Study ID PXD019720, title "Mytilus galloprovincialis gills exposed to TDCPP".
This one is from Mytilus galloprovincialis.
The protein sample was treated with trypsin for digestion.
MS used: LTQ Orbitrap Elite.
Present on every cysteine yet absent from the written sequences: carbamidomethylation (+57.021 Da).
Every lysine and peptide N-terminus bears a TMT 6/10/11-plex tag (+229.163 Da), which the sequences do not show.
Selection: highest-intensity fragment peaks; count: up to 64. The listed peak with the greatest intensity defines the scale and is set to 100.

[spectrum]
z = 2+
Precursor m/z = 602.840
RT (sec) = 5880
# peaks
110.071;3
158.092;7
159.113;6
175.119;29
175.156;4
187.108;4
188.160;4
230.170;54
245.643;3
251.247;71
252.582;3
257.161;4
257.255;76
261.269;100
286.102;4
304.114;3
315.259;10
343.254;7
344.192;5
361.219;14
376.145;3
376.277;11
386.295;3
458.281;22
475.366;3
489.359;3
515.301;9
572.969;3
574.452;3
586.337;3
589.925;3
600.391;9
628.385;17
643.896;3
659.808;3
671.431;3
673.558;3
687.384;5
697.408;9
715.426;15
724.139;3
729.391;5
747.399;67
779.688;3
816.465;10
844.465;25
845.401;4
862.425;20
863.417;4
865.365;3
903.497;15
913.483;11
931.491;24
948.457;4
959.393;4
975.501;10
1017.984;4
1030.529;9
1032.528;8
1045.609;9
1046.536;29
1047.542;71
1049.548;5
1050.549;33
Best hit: IDGLSESVR
Probability: 99%
Calculated mass: 1203.6662 Da | Explained intensity: 43% | Bonds covered: 8 of 8 | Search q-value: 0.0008 | Precursor neutral mass: 1203.665 Da | Stretches of unproven order: none
Identified fragments: 158.092: y1-NH3, 175.119: y1, 230.170: whole tag, 257.161: y2-NH3, 286.102: int SES-H2O, 304.114: int SES, 315.259: a1, 343.254: b1, 344.192: y3-NH3, 361.219: y3, 458.281: b2, 515.301: b3, 600.391: a4, 628.385: b4, 697.408: b5-H2O, 715.426: b5, 729.391: y7-H2O, 747.399: y7, 816.465: a6, 844.465: b6, 845.401: y8-NH3, 862.425: y8, 903.497: a7, 913.483: b7-H2O, 931.491: b7